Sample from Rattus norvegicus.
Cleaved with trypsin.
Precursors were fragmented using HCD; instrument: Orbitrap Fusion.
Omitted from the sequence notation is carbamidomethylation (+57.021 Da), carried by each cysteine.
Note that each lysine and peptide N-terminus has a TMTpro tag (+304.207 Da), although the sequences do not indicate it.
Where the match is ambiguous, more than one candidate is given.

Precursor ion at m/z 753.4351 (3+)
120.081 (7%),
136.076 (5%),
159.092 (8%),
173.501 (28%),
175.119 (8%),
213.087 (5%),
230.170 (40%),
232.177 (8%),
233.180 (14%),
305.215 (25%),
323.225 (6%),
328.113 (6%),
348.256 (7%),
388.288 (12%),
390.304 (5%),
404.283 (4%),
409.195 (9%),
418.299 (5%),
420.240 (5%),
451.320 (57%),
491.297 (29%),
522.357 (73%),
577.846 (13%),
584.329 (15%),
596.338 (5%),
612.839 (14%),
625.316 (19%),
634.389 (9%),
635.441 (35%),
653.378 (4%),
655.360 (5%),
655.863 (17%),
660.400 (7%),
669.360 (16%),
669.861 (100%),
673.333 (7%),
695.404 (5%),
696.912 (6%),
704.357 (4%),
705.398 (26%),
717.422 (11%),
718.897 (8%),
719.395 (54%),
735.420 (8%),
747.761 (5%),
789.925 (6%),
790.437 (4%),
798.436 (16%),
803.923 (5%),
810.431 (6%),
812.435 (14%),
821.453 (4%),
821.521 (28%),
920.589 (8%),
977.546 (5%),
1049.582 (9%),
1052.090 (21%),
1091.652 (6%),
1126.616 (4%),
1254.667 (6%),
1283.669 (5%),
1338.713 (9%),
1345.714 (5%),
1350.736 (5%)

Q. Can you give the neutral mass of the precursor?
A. The m/z less the proton mass (1.00728), all multiplied by 3, is 2257.283 Da.

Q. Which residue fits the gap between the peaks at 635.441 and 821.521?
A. Subtraction gives 186.080, which matches the residue mass of tryptophan (W) (186.079).

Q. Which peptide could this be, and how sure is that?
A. KEDGEGNVWIAK
Confidence in the match: 0.99

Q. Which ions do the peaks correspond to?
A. 451.320 [y1] | 522.357 [y2] | 635.441 [y3] | 821.521 [y4] | 920.589 [y5] | 1091.652 [y7] | 491.297 [b3++] | 584.329 [b5++] | 612.839 [b6++] | 1338.713 [b7] | 669.861 [b7++] | 719.395 [b8++] | 812.435 [b9++] | 803.923 [b9-NH3++] | 747.761 [parent-NH3+++] | 159.092 [immonium W] | 305.215 [whole tag]

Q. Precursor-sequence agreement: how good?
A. By calculation the m/z is 753.4369, which means an error of -2.4 ppm.

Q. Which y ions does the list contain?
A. y1, y2, y3, y4, y5 and y7.

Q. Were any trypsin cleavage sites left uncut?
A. After K1; 1 in total.

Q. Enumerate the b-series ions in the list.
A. b3, b5, b6, b7, b8 and b9.